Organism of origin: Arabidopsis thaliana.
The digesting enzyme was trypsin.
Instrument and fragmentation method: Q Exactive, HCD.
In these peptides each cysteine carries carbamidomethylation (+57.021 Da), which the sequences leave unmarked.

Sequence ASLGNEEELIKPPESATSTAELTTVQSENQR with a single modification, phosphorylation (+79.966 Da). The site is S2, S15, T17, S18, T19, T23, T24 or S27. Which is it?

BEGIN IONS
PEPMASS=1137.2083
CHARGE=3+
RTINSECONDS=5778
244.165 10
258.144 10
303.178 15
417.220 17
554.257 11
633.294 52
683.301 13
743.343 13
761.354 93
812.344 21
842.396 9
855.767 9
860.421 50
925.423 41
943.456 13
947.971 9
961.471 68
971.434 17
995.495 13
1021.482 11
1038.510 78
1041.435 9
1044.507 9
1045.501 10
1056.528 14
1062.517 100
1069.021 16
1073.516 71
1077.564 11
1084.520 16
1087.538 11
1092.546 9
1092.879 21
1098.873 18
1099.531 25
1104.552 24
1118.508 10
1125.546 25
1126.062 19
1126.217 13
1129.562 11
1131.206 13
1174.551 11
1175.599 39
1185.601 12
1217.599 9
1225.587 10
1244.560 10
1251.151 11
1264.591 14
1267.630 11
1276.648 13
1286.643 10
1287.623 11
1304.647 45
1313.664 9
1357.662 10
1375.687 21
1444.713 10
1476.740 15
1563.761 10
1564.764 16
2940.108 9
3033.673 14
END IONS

It is on S2, making the peptide AS[Phospho]LGNEEELIKPPESATSTAELTTVQSENQR. The site that agrees with y20^2 at 1073.516 and b11 at 1264.591 is S2 and not S15. The site that agrees with y20^2 at 1073.516 and b11 at 1264.591 is S2 and not T17. Looking at y20^2 at 1073.516, b11 at 1264.591 and y14 at 1563.761, the match is with S2, not with S18.

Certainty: 99%
Explained peaks: 303.178 (y2); 417.220 (y3); 554.257 (b6-98); 633.294 (y5); 683.301 (b7-98); 743.343 (y6-18); 761.354 (y6); 812.344 (b8-98); 860.421 (y7); 925.423 (b9-98); 943.456 (y8-18); 961.471 (y8); 1038.510 (b10-98); 1044.507 (y9-18); 1045.501 (y9-17); 1062.517 (y9); 1069.021 (b21-98^2); 1073.516 (y20^2); 1104.552 (precursor-98^3); 1131.206 (precursor-18^3); 1174.551 (b22^2); 1175.599 (y10); 1185.601 (y22-17^2); 1264.591 (b11); 1286.643 (y11-18); 1287.623 (y11-17); 1304.647 (y11); 1357.662 (y12-18); 1375.687 (y12); 1476.740 (y13); 1563.761 (y14); 1564.764 (y14 M+1)